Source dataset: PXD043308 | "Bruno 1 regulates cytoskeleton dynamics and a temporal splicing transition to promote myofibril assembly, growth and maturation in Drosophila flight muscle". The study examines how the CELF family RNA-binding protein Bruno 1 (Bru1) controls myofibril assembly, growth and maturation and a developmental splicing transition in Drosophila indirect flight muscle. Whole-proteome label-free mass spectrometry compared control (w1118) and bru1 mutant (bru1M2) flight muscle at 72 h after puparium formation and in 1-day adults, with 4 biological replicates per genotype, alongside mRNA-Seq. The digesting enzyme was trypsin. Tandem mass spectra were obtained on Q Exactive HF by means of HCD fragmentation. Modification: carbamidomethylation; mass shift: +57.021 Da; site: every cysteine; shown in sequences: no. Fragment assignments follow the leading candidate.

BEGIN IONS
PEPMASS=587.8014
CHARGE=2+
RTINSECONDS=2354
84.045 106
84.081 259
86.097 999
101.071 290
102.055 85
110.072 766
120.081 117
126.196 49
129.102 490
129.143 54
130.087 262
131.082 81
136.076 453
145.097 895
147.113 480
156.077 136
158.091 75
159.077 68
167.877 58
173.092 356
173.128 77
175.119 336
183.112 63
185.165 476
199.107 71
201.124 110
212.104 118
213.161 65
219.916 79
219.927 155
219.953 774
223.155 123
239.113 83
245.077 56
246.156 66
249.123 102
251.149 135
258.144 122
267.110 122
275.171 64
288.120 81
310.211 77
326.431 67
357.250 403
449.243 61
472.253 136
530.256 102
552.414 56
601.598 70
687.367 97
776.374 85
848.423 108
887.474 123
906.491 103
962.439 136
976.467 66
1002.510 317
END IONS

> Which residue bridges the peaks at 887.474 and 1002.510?
Gap 115.036: aspartate (D), residue mass 115.027.

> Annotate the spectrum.
- 147.113: y1 +K
- 357.250: y3 +PL
- 687.367: y6 +NSE
- 887.474: y8 +SL
- 1002.510: y9 +D
- 173.092: b2 +TA
- 288.120: b3 +D
- 129.102: y1-H2O
- 130.087: y1-NH3
- 145.097: a2
- 84.045: E-H2O immonium
- 84.081: K-NH3 immonium
- 86.097: L/I immonium
- 102.055: E immonium

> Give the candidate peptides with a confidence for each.
TADSLNSEPLK
Confidence: high

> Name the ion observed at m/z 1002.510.
The ion at m/z 1002.510 is y9, corresponding to the last 9 residues (DSLNSEPLK), charge 1+.

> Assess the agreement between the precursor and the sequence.
Theoretical m/z 587.8011; mass error +0.4 ppm.